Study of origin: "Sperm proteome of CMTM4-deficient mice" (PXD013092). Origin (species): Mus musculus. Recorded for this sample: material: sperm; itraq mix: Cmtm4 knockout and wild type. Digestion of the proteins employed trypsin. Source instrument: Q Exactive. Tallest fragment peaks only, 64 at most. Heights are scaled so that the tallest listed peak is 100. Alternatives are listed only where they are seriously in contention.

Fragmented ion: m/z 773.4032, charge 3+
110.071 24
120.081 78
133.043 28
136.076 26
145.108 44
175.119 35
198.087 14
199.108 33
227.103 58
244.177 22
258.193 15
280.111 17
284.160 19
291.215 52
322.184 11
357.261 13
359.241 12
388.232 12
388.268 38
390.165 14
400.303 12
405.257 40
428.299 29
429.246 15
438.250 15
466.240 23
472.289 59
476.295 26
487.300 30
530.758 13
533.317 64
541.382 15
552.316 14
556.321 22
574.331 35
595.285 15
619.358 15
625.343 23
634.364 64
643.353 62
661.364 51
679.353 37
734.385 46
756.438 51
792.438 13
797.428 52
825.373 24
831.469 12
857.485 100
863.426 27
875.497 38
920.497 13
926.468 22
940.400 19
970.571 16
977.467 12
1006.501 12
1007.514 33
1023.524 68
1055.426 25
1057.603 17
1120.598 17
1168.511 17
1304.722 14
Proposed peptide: [iTRAQ4plex]-ITQSSLTIC[Carbamidomethyl]FPEYTGANK[iTRAQ4plex]
Conf.: 0.99
Modified residues: an iTRAQ 4-plex tag on the N-terminus, carbamidomethylation on C9 and an iTRAQ 4-plex tag on K18 | Explained intensity: 59% | Bond coverage: 14 of 17 | Source protein: Guanine nucleotide-binding protein G(i) subunit alpha-2 (Gnai2, P08752) | Protein positions: 279-296 | Stretches of unproven order: L6-T7, I8-F10
Ion assignments:
110.071 24 none
120.081 78 imm(F)
133.043 28 imm(C(cam))
136.076 26 imm(Y)
145.108 44 whole tag
175.119 35 none
198.087 14 none
199.108 33 int PE-CO
227.103 58 int PE
244.177 22 none
258.193 15 b(1)
280.111 17 none
284.160 19 none
291.215 52 y(1)
322.184 11 none
357.261 13 none
359.241 12 b(2)
388.232 12 y(2)-NH3
388.268 38 none
390.165 14 int PEY
400.303 12 none
405.257 40 y(2)
428.299 29 none
429.246 15 none
438.250 15 none
466.240 23 none
472.289 59 none
476.295 26 y(3)
487.300 30 b(3)
530.758 13 none
533.317 64 y(4)
541.382 15 none
552.316 14 none
556.321 22 b(4)-H2O
574.331 35 b(4)
595.285 15 none
619.358 15 none
625.343 23 none
634.364 64 y(5)
643.353 62 b(5)-H2O
661.364 51 b(5)
679.353 37 none
734.385 46 none
756.438 51 b(6)-H2O
792.438 13 none
797.428 52 y(6)
825.373 24 none
831.469 12 none
857.485 100 b(7)-H2O
863.426 27 none
875.497 38 b(7)
920.497 13 none
926.468 22 y(7)
940.400 19 none
970.571 16 b(8)-H2O
977.467 12 none
1006.501 12 y(8)-NH3
1007.514 33 none
1023.524 68 y(8)
1055.426 25 none
1057.603 17 none
1120.598 17 none
1168.511 17 none
1304.722 14 none